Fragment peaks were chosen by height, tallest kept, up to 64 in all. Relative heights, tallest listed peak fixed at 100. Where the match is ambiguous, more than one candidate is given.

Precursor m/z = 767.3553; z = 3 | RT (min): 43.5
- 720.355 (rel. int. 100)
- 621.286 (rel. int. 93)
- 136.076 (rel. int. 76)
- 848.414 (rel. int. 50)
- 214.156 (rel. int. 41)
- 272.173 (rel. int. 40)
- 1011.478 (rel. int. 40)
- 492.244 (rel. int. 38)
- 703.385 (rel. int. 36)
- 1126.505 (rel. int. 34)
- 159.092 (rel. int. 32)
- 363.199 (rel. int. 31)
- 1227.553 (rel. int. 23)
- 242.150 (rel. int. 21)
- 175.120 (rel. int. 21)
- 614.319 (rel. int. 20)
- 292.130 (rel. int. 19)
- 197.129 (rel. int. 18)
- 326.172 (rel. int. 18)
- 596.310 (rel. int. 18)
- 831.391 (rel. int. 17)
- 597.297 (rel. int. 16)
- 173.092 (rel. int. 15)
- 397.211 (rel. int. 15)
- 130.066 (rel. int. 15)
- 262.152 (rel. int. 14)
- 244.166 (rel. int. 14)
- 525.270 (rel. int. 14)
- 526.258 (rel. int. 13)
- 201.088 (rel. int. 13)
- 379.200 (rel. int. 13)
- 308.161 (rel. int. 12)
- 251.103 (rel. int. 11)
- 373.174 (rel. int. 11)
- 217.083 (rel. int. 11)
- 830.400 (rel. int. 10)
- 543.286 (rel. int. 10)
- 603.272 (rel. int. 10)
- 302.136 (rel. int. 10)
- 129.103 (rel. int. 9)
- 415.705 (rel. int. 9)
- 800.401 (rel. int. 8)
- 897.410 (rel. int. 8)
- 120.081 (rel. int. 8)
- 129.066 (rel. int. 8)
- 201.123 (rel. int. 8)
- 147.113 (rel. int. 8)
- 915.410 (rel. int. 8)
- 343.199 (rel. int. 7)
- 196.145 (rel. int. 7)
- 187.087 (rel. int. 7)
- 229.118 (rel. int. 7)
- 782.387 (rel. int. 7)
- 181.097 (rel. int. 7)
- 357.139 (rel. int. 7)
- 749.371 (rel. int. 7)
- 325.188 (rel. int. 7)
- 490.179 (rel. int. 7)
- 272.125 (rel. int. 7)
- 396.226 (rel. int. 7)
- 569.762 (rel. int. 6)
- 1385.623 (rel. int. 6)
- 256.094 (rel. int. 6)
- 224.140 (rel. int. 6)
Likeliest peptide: QITAQ(deam)AWDGTTDYQVEETSR (prob. 0.99)
Formula: C97H146N26O39 | Precursor error: +8.7 ppm | Share of listed intensity explained: 76% | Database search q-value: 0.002 | From protein: 17S U2 SnRNP complex component HTATSF1 (HTATSF1, O43719) | Taxon: Homo sapiens | Residues the ladder does not order: Q1-I2, A4-A6, G9-T10
Assigned peaks:
136.076  imm(Y)
159.092  imm(W)
173.092  internal TA
175.120  y1
201.088  internal AQ(deam)
201.123  internal VE-CO
214.156  a2
217.083  internal TD
224.140  b2-H2O
229.118  internal VE
242.150  b2
262.152  y2
272.125  internal AQ(deam)A
292.130  internal YQ
302.136  internal TAQ(deam)
325.188  b3-H2O
326.172  b3-NH3
343.199  b3
363.199  y3
373.174  internal TAQ(deam)A
396.226  b4-H2O
397.211  b4-NH3
415.705  y7-H2O++
492.244  y4
525.270  b5-H2O
526.258  b5-NH3
596.310  b6-H2O
603.272  y5-H2O
614.319  b6
621.286  y5
720.355  y6
782.387  b7-H2O
800.401  b7
830.400  y7-H2O
831.391  y7-NH3
848.414  y7
897.410  b8-H2O
1011.478  y8
1126.505  y9
1227.553  y10
1385.623  y12

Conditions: Sample source (organism): Homo sapiens. Enzymatic digestion was performed using trypsin. Recorded with HCD fragmentation (instrument: Q Exactive).